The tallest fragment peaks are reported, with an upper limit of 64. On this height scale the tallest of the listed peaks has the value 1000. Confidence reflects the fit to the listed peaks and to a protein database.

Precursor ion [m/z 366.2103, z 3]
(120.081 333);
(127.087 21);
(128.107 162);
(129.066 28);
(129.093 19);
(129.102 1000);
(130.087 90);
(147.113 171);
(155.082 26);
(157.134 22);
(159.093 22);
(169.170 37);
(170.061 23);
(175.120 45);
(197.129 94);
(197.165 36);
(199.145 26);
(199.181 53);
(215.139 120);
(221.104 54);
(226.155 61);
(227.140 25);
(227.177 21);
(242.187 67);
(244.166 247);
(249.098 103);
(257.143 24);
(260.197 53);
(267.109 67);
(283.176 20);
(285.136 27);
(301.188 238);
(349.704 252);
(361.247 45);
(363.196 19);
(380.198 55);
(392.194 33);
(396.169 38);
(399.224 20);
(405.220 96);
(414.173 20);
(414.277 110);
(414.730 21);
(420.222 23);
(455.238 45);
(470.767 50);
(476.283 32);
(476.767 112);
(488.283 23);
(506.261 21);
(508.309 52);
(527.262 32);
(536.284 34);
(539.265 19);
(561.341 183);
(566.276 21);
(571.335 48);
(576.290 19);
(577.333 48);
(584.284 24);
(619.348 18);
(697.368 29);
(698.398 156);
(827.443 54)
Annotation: y1 +K 147.113 | y2 +P 244.166 | y3 +G 301.188 | y5 +FL 561.341 | y6 +H 698.398 | y6++ 349.704 | y7 +E 827.443 | y8++ +L 470.767 | b3 +(cam)-VLE 399.224 | b4 +H 536.284 | y1-NH3 130.087 | y2-H2O 226.155 | y2-NH3 227.140 | y3-H2O 283.176 | y7-H2O++ 405.220 | a1 129.102 | a2 242.187 | internal GP-CO 127.087 | internal GP 155.082 | internal EH-H2O 249.098 | internal HF-CO 257.143 | internal EH 267.109 | internal HF 285.136 | internal HFLG 455.238 | internal LEHF 527.262 | imm(F) 120.081
Suggested sequence: (cam)-VLEHFLGPK
P(correct): 90%
Mods: carbamidomethylation on the N-terminus; Elemental formula: C52H81N13O13; Explained intensity: 68%; Bond coverage: 7 of 8; Observed mass: 1095.609 Da

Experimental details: organism=Bombyx mori. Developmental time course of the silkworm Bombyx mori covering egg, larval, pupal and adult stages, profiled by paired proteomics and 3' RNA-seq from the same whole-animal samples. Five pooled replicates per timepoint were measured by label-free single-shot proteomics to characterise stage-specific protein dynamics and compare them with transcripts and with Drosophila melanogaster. Conditions of this sample: material: whole animal; time: pupa, day 3 post-pupation; stage: pupa. Enzyme: trypsin. Setup: Orbitrap Exploris 480, HCD.